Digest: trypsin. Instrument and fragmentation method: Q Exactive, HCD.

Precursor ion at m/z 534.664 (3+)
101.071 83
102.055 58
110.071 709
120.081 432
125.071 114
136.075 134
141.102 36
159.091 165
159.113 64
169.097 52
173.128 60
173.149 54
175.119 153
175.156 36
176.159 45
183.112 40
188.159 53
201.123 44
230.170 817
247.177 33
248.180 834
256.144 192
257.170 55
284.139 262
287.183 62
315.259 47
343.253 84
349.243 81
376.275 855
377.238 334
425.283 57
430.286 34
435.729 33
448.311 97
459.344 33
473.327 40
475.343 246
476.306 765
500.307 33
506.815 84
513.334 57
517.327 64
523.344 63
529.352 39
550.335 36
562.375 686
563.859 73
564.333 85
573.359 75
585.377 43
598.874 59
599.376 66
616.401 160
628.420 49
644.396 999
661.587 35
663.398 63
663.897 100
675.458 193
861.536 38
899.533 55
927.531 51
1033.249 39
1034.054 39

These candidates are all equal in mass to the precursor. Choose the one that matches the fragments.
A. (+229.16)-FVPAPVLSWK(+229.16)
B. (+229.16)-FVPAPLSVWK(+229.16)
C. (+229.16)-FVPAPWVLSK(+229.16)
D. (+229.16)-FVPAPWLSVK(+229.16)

(+229.16)-FVPAPWLSVK(+229.16), choice D. The number of matched b and y ions is 6 for A, 6 for B, 8 for C and 10 for D.

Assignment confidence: very high, 99%
Explained peaks: 376.28 [y_1]; 475.34 [y_2]; 562.38 [y_3]; 675.46 [y_4]; 861.54 [y_5]; 377.24 [b_1]; 476.31 [b_2]; 573.36 [b_3]; 644.40 [b_4]; 927.53 [b_6]; 349.24 [a_1]; 448.31 [a_2]; 616.40 [a_4]; 899.53 [a_6]; 141.10 [internal-PA-28]; 169.10 [internal-PA]; 173.13 [internal-LS-28]; 183.11 [internal-LS-18]; 201.12 [internal-LS]; 256.14 [internal-PW-28]; 284.14 [internal-PW]; 120.08 [immonium F]; 159.09 [immonium W]; 230.17 [tag ion]